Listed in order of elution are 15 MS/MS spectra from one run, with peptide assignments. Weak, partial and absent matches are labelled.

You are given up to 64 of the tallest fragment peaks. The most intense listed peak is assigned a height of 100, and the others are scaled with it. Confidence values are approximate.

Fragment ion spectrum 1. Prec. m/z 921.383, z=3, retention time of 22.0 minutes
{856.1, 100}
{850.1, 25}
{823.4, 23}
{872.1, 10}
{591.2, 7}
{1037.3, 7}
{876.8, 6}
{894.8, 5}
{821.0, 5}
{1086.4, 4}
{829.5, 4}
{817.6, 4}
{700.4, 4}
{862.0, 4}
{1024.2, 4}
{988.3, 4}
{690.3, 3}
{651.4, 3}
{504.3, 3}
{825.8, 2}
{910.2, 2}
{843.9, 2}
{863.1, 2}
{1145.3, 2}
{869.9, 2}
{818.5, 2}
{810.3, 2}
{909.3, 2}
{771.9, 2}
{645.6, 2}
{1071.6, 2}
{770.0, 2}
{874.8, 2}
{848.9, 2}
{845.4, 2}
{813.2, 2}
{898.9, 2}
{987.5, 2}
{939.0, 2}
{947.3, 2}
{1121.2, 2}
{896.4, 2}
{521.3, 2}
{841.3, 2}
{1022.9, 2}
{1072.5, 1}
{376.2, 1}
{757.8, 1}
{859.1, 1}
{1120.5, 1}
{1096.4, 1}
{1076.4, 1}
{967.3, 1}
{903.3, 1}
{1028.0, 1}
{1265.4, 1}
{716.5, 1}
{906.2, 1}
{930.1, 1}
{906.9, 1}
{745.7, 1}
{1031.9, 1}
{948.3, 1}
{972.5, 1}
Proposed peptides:
* [TMT6plex]-PES[Phospho]NSAEGS[Phospho]DRS[Phospho]EEQVSGAK[TMT6plex]	40%
* [TMT6plex]-PESNS[Phospho]AEGS[Phospho]DRS[Phospho]EEQVSGAK[TMT6plex]	40%
* [TMT6plex]-PES[Phospho]NS[Phospho]AEGSDRS[Phospho]EEQVSGAK[TMT6plex]	15%
Same sequence; the site is what is uncertain.
Assignments (best match):
504.3: y3
591.2: y4
651.4: y10-H3PO4++
690.3: y5
700.4: y10++
821.0: y13-H3PO4++
843.9: b12++
869.9: y13++
988.3: b15-H3PO4++
1024.2: b7
1086.4: b16++

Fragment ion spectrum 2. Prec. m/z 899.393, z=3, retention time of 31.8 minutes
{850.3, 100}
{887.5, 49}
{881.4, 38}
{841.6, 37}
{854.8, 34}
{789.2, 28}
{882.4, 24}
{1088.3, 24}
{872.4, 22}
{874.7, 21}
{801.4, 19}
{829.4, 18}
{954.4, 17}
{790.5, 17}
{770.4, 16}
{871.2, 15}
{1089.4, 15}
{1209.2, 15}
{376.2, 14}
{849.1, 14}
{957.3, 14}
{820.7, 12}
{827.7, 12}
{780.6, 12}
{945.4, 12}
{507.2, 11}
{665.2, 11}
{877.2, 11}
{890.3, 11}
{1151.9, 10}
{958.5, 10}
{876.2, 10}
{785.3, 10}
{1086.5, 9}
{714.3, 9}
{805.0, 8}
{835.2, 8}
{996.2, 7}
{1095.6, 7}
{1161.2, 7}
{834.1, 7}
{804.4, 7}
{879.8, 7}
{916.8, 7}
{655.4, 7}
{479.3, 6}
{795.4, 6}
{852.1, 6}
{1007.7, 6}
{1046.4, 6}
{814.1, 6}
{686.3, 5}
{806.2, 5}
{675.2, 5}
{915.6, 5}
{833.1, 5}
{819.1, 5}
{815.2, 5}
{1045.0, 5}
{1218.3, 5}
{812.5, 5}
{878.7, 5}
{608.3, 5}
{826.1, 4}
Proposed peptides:
* [TMT6plex]-QTESNPAMSNS[Phospho]DEESN[Deamidated]GTMK[TMT6plex]	65%
Assignments:
376.2: y1
507.2: y2
608.3: y3
655.4: y10-H3PO4++
665.2: y4
675.2: b4
789.2: b5
805.0: y12++
841.6: b13-H2O++
850.3: b13++ or y6-NH3
945.4: y15-H2O++
954.4: y15++
957.3: b7
958.5: b7 M+1
1045.0: b17++
1086.5: b18-H2O++
1088.3: b8
1089.4: b8 M+1
1151.9: b19-H2O++

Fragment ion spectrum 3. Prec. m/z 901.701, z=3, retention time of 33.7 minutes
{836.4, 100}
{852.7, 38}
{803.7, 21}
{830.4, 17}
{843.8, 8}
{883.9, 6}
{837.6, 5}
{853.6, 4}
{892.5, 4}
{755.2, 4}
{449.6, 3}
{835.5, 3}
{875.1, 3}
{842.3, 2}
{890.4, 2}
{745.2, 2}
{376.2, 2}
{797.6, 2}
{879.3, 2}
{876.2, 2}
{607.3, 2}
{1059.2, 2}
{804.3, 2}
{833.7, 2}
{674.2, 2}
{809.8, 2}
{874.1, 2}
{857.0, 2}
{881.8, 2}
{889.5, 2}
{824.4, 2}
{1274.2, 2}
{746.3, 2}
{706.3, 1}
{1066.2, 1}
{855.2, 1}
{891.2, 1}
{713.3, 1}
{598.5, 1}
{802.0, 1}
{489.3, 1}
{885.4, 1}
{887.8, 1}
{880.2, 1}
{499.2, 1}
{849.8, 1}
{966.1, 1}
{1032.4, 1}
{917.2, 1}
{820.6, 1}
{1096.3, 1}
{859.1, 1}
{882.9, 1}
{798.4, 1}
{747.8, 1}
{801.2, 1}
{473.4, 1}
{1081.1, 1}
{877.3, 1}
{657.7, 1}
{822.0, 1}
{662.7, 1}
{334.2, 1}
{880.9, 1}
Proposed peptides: no reliable match

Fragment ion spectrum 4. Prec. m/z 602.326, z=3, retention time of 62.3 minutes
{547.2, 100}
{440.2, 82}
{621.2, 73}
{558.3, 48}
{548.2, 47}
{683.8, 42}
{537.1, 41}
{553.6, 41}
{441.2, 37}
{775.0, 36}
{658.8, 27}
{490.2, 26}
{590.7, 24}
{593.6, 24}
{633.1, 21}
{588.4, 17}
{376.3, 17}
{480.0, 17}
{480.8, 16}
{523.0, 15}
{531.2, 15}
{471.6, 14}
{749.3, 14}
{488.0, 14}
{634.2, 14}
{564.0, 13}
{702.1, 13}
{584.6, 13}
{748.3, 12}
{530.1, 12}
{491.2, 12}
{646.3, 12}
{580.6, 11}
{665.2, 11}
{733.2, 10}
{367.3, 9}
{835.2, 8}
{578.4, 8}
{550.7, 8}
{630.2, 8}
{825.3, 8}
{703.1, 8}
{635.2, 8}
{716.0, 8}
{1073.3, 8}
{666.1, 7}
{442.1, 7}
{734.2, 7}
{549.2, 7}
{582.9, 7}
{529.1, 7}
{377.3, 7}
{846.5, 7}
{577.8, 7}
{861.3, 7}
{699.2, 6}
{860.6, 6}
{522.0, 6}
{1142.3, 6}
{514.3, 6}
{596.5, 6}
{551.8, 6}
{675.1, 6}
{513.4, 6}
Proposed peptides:
* [TMT6plex]-PIPQT[Phospho]PESVGNK[TMT6plex]	98%
Theoretical neutral mass: 1803.9538 Da
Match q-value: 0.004
Protein's organism: Mus musculus
Assignments:
367.3: y5++
376.3: y1
440.2: b2
488.0: b7-H3PO4++
490.2: y2
531.2: b8-H3PO4++
547.2: y3
548.2: y3 M+1
580.6: b8++ or b9-H3PO4++
646.3: y4
658.8: b10++
683.8: y10++
846.5: b5

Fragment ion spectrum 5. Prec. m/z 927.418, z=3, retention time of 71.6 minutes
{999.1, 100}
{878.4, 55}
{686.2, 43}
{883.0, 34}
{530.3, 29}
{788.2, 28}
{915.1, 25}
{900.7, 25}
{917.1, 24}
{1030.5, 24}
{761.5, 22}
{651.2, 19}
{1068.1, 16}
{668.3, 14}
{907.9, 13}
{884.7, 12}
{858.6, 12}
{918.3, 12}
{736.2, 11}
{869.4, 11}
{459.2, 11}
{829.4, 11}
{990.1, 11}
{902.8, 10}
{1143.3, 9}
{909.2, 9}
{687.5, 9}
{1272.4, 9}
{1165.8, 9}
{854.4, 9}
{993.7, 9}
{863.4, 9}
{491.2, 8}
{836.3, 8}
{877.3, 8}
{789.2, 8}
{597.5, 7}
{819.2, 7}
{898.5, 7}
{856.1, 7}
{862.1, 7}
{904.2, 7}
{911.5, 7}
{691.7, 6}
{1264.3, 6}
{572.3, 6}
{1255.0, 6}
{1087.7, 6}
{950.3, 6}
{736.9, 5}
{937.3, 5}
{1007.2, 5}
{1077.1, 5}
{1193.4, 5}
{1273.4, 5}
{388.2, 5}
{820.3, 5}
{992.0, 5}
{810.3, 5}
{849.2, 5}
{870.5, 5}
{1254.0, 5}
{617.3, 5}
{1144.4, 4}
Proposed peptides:
* [TMT6plex]-SAAASS[Phospho]PAGGGGEAQELLEHC[Carbamidomethyl]GVC[Carbamidomethyl]R	95%
* [TMT6plex]-SAAAS[Phospho]SPAGGGGEAQELLEHC[Carbamidomethyl]GVC[Carbamidomethyl]R	5%
Same sequence; the site is what is uncertain.
Theoretical neutral mass: 2779.2258 Da
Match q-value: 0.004
Protein's organism: Mus musculus
Specificity: one end was not made by the enzyme
Assignments (best match):
388.2: b2
459.2: b3
491.2: y4
530.3: b4
617.3: b5
651.2: y5
686.2: b6-H3PO4
736.2: y12++
788.2: y6
789.2: y6 M+1
810.3: b16-H2O++
819.2: b16++
829.4: y14++
854.4: b8-H3PO4
863.4: b7-H2O
877.3: y16-H2O++
911.5: b9-H3PO4
915.1: y17++
917.1: y7
918.3: y7 M+1
950.3: y18++
990.1: y19-H2O++
999.1: y19++
1030.5: y8
1077.1: y21-H3PO4++
1143.3: y9
1144.4: y9 M+1
1272.4: y10
1273.4: y10 M+1

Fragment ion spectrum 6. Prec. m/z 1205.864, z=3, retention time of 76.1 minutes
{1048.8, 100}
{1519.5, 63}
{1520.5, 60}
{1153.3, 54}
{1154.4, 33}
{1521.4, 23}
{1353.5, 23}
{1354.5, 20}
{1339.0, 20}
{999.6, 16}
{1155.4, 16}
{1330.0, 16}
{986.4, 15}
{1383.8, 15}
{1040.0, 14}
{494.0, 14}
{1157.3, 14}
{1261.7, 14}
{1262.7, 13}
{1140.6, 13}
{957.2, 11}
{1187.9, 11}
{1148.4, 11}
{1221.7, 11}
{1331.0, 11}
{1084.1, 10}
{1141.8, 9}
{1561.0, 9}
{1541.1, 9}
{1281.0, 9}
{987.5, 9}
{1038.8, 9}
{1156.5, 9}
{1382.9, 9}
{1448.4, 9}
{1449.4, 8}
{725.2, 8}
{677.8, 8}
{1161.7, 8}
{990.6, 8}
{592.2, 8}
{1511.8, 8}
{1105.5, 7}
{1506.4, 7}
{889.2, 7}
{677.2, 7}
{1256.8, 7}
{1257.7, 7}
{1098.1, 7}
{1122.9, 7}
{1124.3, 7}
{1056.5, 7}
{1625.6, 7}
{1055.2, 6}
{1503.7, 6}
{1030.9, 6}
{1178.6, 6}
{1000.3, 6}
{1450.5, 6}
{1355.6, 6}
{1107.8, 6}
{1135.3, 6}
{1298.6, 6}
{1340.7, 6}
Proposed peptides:
* [TMT6plex]-SPVSNY[Phospho]SEC[Carbamidomethyl]DAPGNSNSSVSIS[Phospho]PPAESEK[TMT6plex] as its M+1 isotope	35%
* [TMT6plex]-SPVS[Phospho]NYSEC[Carbamidomethyl]DAPGNSNSSVSIS[Phospho]PPAESEK[TMT6plex] as its M+1 isotope	25%
* [TMT6plex]-S[Phospho]PVSNYSEC[Carbamidomethyl]DAPGNSNSSVSIS[Phospho]PPAESEK[TMT6plex] as its M+1 isotope	10%
* [TMT6plex]-SPVSNYS[Phospho]EC[Carbamidomethyl]DAPGNSNSSVSIS[Phospho]PPAESEK[TMT6plex] as its M+1 isotope	5%
Same sequence; the site is what is uncertain.
Protein's organism: Mus musculus
Assignments (best match):
592.2: y3
677.2: y10++
889.2: y6
957.2: b6
986.4: y7
987.5: y7 M+1
999.6: y18-H3PO4++ or y17++
1038.8: b17++
1048.8: y18++
1055.2: y8-H3PO4
1084.1: y19++
1135.3: y8-H2O
1153.3: y8
1154.4: y8 M+1
1221.7: y21++
1330.0: y23++
1353.5: y10
1448.4: b10
1449.4: b10 M+1
1506.4: b27-H3PO4++
1519.5: b11
1520.5: b11 M+1

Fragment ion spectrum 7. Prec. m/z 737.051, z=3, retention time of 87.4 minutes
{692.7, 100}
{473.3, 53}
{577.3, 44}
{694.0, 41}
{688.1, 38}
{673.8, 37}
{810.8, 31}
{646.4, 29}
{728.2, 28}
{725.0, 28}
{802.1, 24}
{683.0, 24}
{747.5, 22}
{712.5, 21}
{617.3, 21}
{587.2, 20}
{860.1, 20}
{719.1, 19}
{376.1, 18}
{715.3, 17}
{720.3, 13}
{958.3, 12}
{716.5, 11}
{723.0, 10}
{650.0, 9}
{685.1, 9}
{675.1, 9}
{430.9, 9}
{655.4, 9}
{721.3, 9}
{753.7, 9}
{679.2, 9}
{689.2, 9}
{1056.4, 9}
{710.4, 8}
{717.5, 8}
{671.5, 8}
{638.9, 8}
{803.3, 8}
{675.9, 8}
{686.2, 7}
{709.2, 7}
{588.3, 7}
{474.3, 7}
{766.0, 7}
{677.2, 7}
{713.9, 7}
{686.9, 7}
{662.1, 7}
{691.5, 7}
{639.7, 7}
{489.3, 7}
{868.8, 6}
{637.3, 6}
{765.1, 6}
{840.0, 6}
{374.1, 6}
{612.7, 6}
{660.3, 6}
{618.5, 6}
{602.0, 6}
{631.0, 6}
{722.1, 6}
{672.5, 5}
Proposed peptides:
* [TMT6plex]-SSPTLSSS[Phospho]PPVLC[Carbamidomethyl]NPK[TMT6plex]	75%
* [TMT6plex]-SSPTLSS[Phospho]SPPVLC[Carbamidomethyl]NPK[TMT6plex]	15%
* [TMT6plex]-SSPTLS[Phospho]SSPPVLC[Carbamidomethyl]NPK[TMT6plex]	5%
Same sequence; the site is what is uncertain.
Assignments (best match):
374.1: y4++
376.1: y1
430.9: y5++
473.3: y2
474.3: y2 M+1
577.3: y8++ or b9++
587.2: y3
588.3: y3 M+1
655.4: y10-H3PO4++
675.1: b11++
683.0: b12-H3PO4++
715.3: b5
723.0: b12-H2O++
747.5: y4 or y11++
802.1: b6
803.3: b6 M+1
958.3: b8-H3PO4
1056.4: y7 or b8

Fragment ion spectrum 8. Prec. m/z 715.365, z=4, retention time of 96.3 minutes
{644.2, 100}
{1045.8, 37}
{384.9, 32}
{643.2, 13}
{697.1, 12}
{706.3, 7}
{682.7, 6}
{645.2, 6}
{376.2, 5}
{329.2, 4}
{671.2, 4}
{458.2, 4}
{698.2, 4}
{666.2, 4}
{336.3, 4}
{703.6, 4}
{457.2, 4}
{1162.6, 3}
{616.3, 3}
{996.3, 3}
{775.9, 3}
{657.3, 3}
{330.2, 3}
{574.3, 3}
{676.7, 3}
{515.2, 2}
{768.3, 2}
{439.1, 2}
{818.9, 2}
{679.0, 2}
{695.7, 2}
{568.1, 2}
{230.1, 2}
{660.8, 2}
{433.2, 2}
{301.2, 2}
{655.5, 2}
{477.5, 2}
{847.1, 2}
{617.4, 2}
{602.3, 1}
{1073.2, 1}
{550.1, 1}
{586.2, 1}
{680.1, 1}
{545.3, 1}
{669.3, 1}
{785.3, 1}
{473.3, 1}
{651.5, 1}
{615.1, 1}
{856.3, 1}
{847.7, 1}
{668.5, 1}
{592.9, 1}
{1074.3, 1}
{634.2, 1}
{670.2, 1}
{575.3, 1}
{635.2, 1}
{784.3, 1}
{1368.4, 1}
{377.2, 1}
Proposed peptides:
* [TMT6plex]-M[Oxidation]PDEPEEPVVTVSS[Phospho]PAVPPPTK[TMT6plex] as its M+1 isotope	70%
* [TMT6plex]-M[Oxidation]PDEPEEPVVTVS[Phospho]SPAVPPPTK[TMT6plex] as its M+1 isotope	10%
* [TMT6plex]-M[Oxidation]PDEPEEPVVT[Phospho]VSSPAVPPPTK[TMT6plex] as its M+1 isotope	5%
Same sequence; the site is what is uncertain.
Protein's organism: Mus musculus
Assignments (best match):
336.3: y4++
376.2: y1
384.9: y5++
574.3: y3
575.3: y3 M+1
671.2: y4
768.3: y5
775.9: b12-H2O++
1045.8: b17++

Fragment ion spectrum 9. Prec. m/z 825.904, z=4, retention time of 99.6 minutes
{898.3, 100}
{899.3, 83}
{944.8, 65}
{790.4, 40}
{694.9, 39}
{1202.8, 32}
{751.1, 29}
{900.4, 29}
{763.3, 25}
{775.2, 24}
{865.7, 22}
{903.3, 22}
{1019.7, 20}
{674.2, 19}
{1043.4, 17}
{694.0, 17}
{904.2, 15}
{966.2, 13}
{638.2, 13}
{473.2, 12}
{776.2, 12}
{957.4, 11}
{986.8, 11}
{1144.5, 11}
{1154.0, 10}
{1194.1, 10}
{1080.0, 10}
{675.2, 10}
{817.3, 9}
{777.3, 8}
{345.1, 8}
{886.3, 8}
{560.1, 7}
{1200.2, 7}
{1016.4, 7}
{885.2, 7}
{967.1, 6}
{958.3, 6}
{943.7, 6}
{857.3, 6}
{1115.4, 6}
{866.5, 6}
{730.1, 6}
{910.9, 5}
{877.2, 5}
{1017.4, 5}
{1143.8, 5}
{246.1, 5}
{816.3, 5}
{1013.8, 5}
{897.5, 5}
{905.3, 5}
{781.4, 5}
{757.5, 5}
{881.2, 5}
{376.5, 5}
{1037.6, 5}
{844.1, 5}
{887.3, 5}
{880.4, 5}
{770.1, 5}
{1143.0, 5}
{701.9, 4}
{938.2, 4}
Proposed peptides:
* [TMT6plex]-PVQDTQPPES[Phospho]PVENSEQLLQTNSGAVAR	85%
Theoretical neutral mass: 3299.5874 Da
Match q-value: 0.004
Protein's organism: Mus musculus
Assignments:
246.1: y2
345.1: y3
473.2: y5
560.1: y6
674.2: y7
675.2: y7 M+1
694.9: b10++
770.1: b5
775.2: y8
776.2: y8 M+1
865.7: b14-H3PO4++
880.4: b6-H2O
885.2: y9-H2O
886.3: y9-NH3
887.3: y9-NH3 M+1
898.3: b6
903.3: y9
904.2: y9 M+1
1016.4: y10
1017.4: y10 M+1
1143.0: b18++
1144.5: y21-H2O++
1154.0: y21++

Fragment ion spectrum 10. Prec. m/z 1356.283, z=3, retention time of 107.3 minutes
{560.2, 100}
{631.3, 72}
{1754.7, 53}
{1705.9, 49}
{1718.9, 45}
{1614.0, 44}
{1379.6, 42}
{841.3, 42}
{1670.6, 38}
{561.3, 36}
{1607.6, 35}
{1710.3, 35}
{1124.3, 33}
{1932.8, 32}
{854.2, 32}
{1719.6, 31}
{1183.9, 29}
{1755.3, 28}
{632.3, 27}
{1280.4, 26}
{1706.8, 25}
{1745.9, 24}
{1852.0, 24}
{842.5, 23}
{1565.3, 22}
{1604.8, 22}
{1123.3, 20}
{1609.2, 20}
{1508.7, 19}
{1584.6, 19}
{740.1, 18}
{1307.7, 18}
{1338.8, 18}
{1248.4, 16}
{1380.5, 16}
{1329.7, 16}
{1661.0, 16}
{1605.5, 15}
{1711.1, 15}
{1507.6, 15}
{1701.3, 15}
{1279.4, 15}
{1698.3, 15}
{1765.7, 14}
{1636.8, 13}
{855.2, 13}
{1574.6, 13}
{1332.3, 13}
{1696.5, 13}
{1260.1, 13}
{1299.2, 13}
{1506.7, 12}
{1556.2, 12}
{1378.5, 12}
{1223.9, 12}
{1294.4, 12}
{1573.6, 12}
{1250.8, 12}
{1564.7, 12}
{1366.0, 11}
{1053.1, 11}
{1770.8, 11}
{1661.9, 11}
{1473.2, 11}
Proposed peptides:
* [TMT6plex]-YM[Oxidation]AENPTAGVVQEEEEDNLEYDS[Phospho]DGNPIAPSK[TMT6plex] as its M+1 isotope	40%
* [TMT6plex]-YM[Oxidation]AEN[Deamidated]PTAGVVQEEEEDNLEY[Phospho]DSDGNPIAPSK[TMT6plex]	30%
* [TMT6plex]-YM[Oxidation]AENPTAGVVQ[Deamidated]EEEEDNLEY[Phospho]DSDGNPIAPSK[TMT6plex]	10%
Assignments (best match):
560.2: y3
561.3: y3 M+1
631.3: y4
632.3: y4 M+1
740.1: b4
841.3: y6
842.5: y6 M+1
854.2: b5
855.2: b5 M+1
1123.3: b8
1279.4: b10
1280.4: y20++
1294.4: y10
1378.5: b11
1506.7: b12
1507.6: y25++
1556.2: b25++

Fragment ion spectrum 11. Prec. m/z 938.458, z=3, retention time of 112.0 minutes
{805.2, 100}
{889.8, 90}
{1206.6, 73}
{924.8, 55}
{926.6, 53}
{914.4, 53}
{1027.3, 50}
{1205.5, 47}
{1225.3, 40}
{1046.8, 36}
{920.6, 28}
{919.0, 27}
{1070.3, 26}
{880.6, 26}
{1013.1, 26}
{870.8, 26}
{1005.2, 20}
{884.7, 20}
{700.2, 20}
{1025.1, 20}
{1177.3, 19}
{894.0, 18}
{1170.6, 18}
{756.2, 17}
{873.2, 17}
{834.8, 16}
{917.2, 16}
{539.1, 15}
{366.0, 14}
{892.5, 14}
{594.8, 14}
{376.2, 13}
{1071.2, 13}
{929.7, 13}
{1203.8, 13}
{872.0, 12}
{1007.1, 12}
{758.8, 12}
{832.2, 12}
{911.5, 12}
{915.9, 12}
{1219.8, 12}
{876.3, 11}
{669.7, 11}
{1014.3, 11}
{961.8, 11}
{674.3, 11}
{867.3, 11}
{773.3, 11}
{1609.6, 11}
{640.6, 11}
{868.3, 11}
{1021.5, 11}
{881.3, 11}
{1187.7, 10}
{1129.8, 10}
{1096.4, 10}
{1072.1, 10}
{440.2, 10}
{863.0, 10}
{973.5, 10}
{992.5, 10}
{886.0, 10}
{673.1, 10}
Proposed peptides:
* [TMT6plex]-PLPPSYGTYPSSGPLGPGSTSS[Phospho]LER	45%
* [TMT6plex]-PLPPSYGTYPSSGPLGPGSTS[Phospho]SLER	40%
* [TMT6plex]-PLPPSYGTYPSSGPLGPGST[Phospho]SSLER	5%
Same sequence; the site is what is uncertain.
Protein's organism: Mus musculus
Assignments (best match):
440.2: b2
640.6: y12++
669.7: y13++
674.3: y6-H3PO4
756.2: y15++ or y16-H3PO4++
805.2: y16++
1021.5: b19++
1046.8: y20++
1070.3: y10
1071.2: y10 M+1
1187.7: y23++
1205.5: b9
1206.6: b23-H3PO4++

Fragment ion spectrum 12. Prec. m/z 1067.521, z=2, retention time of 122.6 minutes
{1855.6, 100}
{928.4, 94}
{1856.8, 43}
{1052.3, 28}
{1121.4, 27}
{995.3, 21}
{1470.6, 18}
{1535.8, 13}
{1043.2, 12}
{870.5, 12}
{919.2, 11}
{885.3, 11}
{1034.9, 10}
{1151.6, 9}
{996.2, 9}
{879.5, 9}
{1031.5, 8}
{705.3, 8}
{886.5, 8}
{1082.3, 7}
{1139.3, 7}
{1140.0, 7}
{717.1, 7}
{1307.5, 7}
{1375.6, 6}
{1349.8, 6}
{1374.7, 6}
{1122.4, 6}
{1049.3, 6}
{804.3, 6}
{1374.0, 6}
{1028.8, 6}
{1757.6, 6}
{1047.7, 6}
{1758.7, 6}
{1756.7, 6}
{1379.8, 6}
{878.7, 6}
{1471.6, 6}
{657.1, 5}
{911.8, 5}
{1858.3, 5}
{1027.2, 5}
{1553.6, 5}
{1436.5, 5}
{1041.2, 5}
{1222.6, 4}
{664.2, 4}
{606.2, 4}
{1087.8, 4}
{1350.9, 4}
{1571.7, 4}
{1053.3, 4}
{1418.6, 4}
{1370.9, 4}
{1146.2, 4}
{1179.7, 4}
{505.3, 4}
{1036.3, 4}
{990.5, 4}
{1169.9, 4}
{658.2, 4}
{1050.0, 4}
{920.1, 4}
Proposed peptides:
* [TMT6plex]-TSSIS[Phospho]GPLSPAYTGQVPY	70%
* [TMT6plex]-TS[Phospho]SISGPLSPAYTGQVPY	10%
* [TMT6plex]-TSS[Phospho]ISGPLSPAYTGQVPY	10%
Same sequence; the site is what is uncertain.
Protein's organism: Mus musculus
Assignments (best match):
664.2: y6
995.3: y9
996.2: y9 M+1
1052.3: b8
1053.3: b8 M+1
1082.3: y10
1121.4: b9-H2O
1122.4: b9-H2O M+1
1139.3: b9
1307.5: b11
1418.6: y14-H3PO4
1470.6: b12
1471.6: b12 M+1
1553.6: b13-H2O
1571.7: b13
1756.7: b15
1855.6: b16
1856.8: b16 M+1

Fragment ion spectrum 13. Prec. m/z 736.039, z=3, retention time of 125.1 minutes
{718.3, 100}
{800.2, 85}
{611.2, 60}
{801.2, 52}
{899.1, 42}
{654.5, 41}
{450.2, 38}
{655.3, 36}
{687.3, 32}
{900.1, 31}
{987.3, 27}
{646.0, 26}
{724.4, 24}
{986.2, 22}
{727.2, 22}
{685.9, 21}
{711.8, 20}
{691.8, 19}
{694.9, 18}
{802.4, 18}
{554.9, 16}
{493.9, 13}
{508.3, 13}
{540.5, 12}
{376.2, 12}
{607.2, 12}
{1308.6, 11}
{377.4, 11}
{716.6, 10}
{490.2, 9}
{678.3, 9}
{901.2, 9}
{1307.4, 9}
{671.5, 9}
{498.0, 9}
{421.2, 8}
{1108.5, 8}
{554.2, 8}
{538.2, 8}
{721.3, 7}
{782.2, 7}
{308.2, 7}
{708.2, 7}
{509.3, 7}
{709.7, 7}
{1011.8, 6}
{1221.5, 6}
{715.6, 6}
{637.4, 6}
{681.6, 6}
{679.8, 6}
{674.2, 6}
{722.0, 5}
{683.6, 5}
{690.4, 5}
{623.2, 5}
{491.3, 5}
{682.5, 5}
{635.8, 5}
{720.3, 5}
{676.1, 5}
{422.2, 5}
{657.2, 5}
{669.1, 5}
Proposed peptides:
* [TMT6plex]-AEEQLPPLLSPPS[Phospho]PSTPH	70%
* [TMT6plex]-AEEQLPPLLSPPSPST[Phospho]PH	10%
* [TMT6plex]-AEEQLPPLLSPPSPS[Phospho]TPH	10%
Same sequence; the site is what is uncertain.
Assignments (best match):
450.2: y8++
493.9: y9++
538.2: y5
607.2: y6-H3PO4 or y11++
611.2: b9++
654.5: b10++
669.1: b4-H2O
687.3: b4
694.9: y13-H2O++
782.2: b5-H2O
800.2: b5
801.2: b5 M+1
899.1: y8
900.1: y8 M+1
986.2: y9
1307.4: b10
1308.6: y13-H3PO4

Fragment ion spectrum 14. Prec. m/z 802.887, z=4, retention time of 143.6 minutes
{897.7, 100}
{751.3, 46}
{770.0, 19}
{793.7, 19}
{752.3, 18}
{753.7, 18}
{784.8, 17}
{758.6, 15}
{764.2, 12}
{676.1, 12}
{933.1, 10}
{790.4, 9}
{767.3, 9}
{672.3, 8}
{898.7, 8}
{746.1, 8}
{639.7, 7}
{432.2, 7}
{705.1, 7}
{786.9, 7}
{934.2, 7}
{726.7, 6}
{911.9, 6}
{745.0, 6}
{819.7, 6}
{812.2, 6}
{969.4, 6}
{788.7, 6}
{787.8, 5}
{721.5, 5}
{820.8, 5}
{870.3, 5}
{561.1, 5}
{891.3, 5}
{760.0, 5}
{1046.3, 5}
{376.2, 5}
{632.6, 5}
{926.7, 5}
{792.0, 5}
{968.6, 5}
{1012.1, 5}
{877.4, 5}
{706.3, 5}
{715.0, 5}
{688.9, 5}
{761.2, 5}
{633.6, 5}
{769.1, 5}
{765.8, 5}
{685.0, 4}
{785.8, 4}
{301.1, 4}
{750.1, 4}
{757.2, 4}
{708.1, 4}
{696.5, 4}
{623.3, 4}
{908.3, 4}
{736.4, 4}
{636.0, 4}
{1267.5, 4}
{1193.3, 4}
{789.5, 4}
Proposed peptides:
* [TMT6plex]-APPQQPS[Phospho]PATTPSAVQFFLQEDEGAER as its M+1 isotope	60%
* [TMT6plex]-APPQQPSPATT[Phospho]PSAVQFFLQEDEGAER as its M+1 isotope	25%
* [TMT6plex]-APPQQPSPAT[Phospho]TPSAVQFFLQEDEGAER as its M+1 isotope	5%
Same sequence; the site is what is uncertain.
Protein's organism: Mus musculus
Assignments (best match):
301.1: b1
432.2: y4
561.1: y5
623.3: b4
676.1: y6
736.4: b13-H3PO4++
751.3: b5
752.3: b5 M+1
784.8: y13++
911.9: y16++
933.1: y8
934.2: y8 M+1
1046.3: y9

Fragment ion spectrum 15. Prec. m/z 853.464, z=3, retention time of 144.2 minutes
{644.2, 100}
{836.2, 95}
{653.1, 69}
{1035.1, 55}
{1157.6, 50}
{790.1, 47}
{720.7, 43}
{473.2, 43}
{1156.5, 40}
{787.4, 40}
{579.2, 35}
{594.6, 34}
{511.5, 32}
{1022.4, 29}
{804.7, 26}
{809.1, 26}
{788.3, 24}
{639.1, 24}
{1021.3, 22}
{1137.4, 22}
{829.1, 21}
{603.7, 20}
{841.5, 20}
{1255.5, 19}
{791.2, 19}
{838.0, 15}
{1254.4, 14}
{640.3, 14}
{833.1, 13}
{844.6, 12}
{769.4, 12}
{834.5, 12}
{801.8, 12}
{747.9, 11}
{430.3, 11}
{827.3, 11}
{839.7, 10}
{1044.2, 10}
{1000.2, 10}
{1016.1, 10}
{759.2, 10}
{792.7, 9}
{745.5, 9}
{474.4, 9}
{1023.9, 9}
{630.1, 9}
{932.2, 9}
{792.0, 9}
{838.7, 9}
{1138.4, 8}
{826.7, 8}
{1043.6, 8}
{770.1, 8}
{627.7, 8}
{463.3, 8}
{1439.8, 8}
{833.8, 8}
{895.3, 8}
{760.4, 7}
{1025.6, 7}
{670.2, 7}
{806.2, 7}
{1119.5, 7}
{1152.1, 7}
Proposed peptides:
* [TMT6plex]-TVPLFPHPSVPSLS[Phospho]PTESK[TMT6plex]	90%
* [TMT6plex]-TVPLFPHPSVPS[Phospho]LSPTESK[TMT6plex]	5%
Same sequence; the site is what is uncertain.
Theoretical neutral mass: 2557.3599 Da
Protein's organism: Mus musculus
Assignments (best match):
430.3: b2 or y6-H3PO4++
463.3: y2
511.5: b7++
579.2: y8++ or y9-H3PO4++
603.7: b9++
627.7: y9++
653.1: b10++
720.7: y11++
760.4: y12-H2O++
769.4: y12++ or b5-H2O
787.4: b5
788.3: b5 M+1
790.1: y5
791.2: y5 M+1
801.8: b13++
836.2: b14-H3PO4++
838.0: y13++
1016.1: y17-H3PO4++ or y16++
1021.3: b7
1157.6: y8
1254.4: y9
1255.5: y10-H3PO4
1439.8: y12-H3PO4

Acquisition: Taxon: Mus musculus. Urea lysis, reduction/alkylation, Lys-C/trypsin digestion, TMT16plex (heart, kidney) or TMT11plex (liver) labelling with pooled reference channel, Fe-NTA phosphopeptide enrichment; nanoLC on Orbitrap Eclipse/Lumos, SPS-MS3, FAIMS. Conditions of this sample: strain: Collaborative Cross strains (mixed in multiplex); material: liver; treatment: fasted 6 hours; extract: Fe-NTA phosphopeptide enrichment; multiplexed samples: male and female mice of 58 Collaborative Cross strains plus pooled reference. Peptides were generated by digestion with trypsin. MS/MS fragmentation: CID. Low-resolution MS/MS; allow 0.5 m/z on fragment masses.